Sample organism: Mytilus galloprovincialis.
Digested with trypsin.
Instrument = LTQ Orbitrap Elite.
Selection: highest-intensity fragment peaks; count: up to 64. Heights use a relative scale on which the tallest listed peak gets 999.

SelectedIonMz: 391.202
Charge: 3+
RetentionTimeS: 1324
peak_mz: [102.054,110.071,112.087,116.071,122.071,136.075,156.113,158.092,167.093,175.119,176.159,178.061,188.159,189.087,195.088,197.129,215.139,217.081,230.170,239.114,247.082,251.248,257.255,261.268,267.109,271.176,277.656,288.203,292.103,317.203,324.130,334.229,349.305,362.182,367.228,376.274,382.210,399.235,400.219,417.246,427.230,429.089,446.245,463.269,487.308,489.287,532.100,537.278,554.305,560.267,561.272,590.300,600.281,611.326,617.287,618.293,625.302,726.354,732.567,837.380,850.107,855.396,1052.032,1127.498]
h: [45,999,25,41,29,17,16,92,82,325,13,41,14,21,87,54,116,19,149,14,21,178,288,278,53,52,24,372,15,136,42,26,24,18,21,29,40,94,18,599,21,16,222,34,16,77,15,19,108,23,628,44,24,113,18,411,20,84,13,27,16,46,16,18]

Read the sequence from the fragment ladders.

Precursor: m/z 391.202; charge: 3+; neutral mass: 1170.584 Da.

From a start of water plus a proton (19.018), the y ions read from the C-terminal end:
y1 175.119: +156.101 = R
y2 288.203: +113.084 = L/I
y3 417.246: +129.043 = E
y4 554.305: +137.059 = H
y5 611.326: +57.021 = G
y6 726.354: +115.028 = D
y7 855.396: +129.042 = E
Subtracting the last y ion from MH+: 316.20 = S with the terminal +229.16

The b series is read from the N-terminus and starts from a proton (1.007):
b1 317.203: +316.196 = S with the terminal +229.16
b2 446.245: +129.042 = E
b3 561.272: +115.027 = D
b4 618.293: +57.021 = G

So the match is [+229.1629]-SEDGHEIR, and its mass works out to 1170.583 Da. Caveat: nothing in these steps tells L from I.

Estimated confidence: almost certain, 99%
Assigned peaks:
ion	m/z
imm(E)	102.054
imm(H)	110.071
imm(R-NH3)	112.087
y1-NH3+	158.092
int(GH-CO)	167.093
y1+	175.119
int(GH)	195.088
whole tag	230.170
int(HE-CO)	239.114
int(HE)	267.109
y2-NH3+	271.176
y4++	277.656
y2+	288.203
b1+	317.203
int(GHE)	324.130
y3-H2O+	399.235
y3-NH3+	400.219
y3+	417.246
b2+	446.245
y4-NH3+	537.278
y4+	554.305
b3+	561.272
a4+	590.300
b4-H2O+	600.281
y5+	611.326
b4+	618.293
y6+	726.354
y7-H2O+	837.380
y7+	855.396